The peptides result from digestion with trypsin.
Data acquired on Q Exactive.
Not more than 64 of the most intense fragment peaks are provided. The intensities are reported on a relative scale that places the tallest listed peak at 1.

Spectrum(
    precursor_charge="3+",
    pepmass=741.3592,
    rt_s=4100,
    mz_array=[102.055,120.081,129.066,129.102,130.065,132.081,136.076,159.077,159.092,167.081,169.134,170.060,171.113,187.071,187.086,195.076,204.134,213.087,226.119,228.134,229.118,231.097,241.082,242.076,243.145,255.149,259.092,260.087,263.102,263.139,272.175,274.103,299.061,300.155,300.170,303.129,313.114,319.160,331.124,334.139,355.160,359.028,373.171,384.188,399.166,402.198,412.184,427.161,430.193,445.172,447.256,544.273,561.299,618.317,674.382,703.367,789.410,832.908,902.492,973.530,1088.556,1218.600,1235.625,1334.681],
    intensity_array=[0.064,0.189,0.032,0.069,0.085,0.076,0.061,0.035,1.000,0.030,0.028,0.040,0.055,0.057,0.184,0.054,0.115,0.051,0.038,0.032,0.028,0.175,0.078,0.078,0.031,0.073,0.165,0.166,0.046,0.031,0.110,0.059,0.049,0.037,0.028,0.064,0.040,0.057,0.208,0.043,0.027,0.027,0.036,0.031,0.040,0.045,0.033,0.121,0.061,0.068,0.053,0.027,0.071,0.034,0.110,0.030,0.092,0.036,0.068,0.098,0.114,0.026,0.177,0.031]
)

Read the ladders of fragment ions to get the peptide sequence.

Neutral mass 2221.056 Da (precursor m/z 741.3592, 3+).

Here is the y series, read from the C-terminus and starting from water plus a proton (19.018):
y2 204.134: +185.116 = possibly G + K (order not shown)
y3 319.160: +115.026 = D
y4 447.256: +128.096 = K
y5 561.299: +114.043 = N
y6 674.382: +113.083 = L/I
y7 789.410: +115.028 = D
y8 902.492: +113.082 = L/I
y9 973.530: +71.038 = A
y10 1088.556: +115.026 = D
y11 1235.625: +147.069 = F
Whole peptide (MH+) minus the last y ion: 986.44 = a gap, not read here

The b series is read from the N-terminus and starts from a proton (1.007):
b2 259.092: +258.085 = tentatively E + E
b3 445.172: +186.080 = W

From b 445.172, y 1235.625 and the neutral mass: 542.27 = a gap, not read here

So far the sequence reads <258.085>W<542.27>FDALDLNKD<185.116>, with masses in place of the unread parts. I and L are not distinguished.

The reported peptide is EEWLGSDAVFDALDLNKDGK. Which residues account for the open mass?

The gap of 258.085 is EE, calculated 258.085.
The gap of 542.27 is LGSDAV, calculated 542.270.
The gap of 185.116 is GK, calculated 185.116.
Total: 2221.054 Da calculated, 2221.056 Da from the precursor.

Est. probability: 99%
Peak labels:
* 159.092 = Imm-W
* 331.124 = internal GSDA
* 120.081 = Imm-F
* 1235.625 = y11+
* 231.097 = a2+
* 260.087 = internal GSD
* 259.092 = b2+
* 427.161 = b3-H2O+
* 204.134 = y2+
* 1088.556 = y10+
* 674.382 = y6+
* 272.175 = internal WL-CO
* 973.530 = y9+
* 789.410 = y7+
* 242.076 = internal GSD-H2O
* 241.082 = b2-H2O+
* 561.299 = y5+
* 129.102 = y1-H2O+
* 445.172 = b3+
* 902.492 = y8+
* 102.055 = a1+
* 274.103 = internal SDA
* 319.160 = y3+
* 187.071 = internal DA
* 171.113 = internal LG
* 447.256 = y4+
* 263.102 = internal FD
* 334.139 = internal FDA
* 300.155 = internal DAL
* 832.908 = y16++
* 373.171 = internal LGSD
* 159.077 = internal DA-CO
* 618.317 = y11++
* 228.134 = internal LN
* 243.145 = internal NK
* 703.367 = y13++
* 229.118 = internal LD
* 300.170 = internal WL
* 544.273 = y5-NH3+
* 1218.600 = y11-NH3+